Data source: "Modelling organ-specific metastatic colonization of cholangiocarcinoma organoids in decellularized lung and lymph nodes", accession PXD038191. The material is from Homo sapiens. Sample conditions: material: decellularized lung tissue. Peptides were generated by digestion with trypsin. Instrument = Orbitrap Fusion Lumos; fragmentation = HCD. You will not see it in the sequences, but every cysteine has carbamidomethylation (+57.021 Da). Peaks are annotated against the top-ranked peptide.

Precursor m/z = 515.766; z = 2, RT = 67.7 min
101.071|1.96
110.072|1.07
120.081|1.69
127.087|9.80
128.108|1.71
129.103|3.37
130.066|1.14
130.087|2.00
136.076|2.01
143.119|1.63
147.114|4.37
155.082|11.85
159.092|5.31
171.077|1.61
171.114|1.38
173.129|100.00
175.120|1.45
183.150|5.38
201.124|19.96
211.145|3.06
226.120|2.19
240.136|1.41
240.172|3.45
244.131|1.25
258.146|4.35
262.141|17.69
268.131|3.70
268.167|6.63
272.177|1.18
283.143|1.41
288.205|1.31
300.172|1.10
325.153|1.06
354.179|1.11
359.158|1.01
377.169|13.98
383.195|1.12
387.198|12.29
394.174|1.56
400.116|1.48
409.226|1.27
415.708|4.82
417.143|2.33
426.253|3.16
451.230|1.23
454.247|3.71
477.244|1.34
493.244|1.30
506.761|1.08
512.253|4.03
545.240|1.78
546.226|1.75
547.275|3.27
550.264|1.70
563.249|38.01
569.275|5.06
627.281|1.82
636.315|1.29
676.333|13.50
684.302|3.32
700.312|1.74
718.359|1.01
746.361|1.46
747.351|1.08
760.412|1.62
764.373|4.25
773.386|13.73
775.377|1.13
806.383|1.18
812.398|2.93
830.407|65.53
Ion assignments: a2+ (173.129), y7+ (830.407), y4+ (563.249), b2+ (201.124), y2+ (262.141), y3+ (377.169), y6+ (773.386), y5+ (676.333), y6++ (387.198), internal-GP (155.082), internal-GP-CO (127.087), internal-LGP (268.167), internal-PI-CO (183.150), imm. W (159.092), y7++ (415.708), y1+ (147.114), b3+ (258.146), internal-PIWD (512.253), internal-GPIW (454.247), y1-H2O+ (129.103), internal-PI (211.145), y7-H2O+ (812.398), internal-WDD (417.143), y1-NH3+ (130.087), internal-PIWDD (627.281), y4-H2O+ (545.240), y4-NH3+ (546.226), internal-LG-CO (143.119), b3-H2O+ (240.136), internal-LG (171.114), y2-H2O+ (244.131), internal-IW-CO (272.177), internal-IW (300.172), precursor-H2O++ (506.761), y3-H2O+ (359.158)
Likeliest peptide: SLGPIWDDK (high, 99%)
Calculated monoisotopic mass: 1029.5131 Da; Share of listed intensity explained: 85%; Bond coverage: 7 of 8; Protein match: Collagen alpha-6(VI) chain (COL6A6, A6NMZ7); Neutral mass: 1029.517 Da; Peptide ends: one end was not made by the enzyme; Order not fixed by the main ion series: S1-L2